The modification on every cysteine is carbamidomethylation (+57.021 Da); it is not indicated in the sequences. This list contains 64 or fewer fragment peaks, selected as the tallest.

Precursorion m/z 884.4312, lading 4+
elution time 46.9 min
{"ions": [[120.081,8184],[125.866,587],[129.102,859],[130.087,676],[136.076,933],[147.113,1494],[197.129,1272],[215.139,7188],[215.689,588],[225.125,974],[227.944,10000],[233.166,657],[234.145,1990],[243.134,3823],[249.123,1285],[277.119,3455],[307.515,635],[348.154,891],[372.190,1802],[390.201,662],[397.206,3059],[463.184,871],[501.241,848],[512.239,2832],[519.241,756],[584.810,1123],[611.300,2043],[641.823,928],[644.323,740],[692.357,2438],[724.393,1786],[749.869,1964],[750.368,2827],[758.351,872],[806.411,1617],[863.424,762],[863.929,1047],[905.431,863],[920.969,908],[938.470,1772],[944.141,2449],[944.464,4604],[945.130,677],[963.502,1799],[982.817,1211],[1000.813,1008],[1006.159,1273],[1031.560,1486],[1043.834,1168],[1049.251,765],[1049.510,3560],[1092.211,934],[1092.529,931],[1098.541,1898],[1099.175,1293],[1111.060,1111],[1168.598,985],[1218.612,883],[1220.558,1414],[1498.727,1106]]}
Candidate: ELFEADPERFNNFSLNLN[Deamidated]TNHGHILVDYSK (0.95)
PTMs: deamidation on N18
Precursor error: +3.0 ppm
Share of listed intensity explained: 64%
Bond coverage: 18 of 29
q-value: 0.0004
Measured neutral mass: 3533.696 Da
Order not shown by the fragments: E1-L2, A5-D6, P7-F13, S14-L15, G22-I24
Ion assignments: imm F (120.081) | y1-18 (129.102) | y1-17 (130.087) | imm Y (136.076) | y1 (147.113) | a2 (215.139) | b2-18 (225.125) | y2 (234.145) | b2 (243.134) | internal FE-28 (249.123) | internal FE (277.119) | internal FEA (348.154) | b3-18 (372.190) | b3 (390.201) | y3 (397.206) | internal FEAD (463.184) | b4-18 (501.241) | y4 (512.239) | b4 (519.241) | y10^2 (584.810) | y5 (611.300) | y11^2 (641.823) | y12^2 (692.357) | y6 (724.393) | y13^2 (749.869) | y13^2 isotope (750.368) | y14^2 (806.411) | y15^2 (863.424) | y15^2 isotope (863.929) | b15^2 (905.431) | y24^3 (944.141) | y17^2 (963.502) | y26^3 (1006.159) | y9 (1031.560) | y10 (1168.598) | y13 (1498.727)

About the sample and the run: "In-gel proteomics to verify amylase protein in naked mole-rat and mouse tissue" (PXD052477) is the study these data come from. Organisms in this study: Mus musculus and Heterocephalus glaber. The proteins underwent trypsin digestion. The fragmentation method was HCD, and the measurements were made on Orbitrap Exploris 480.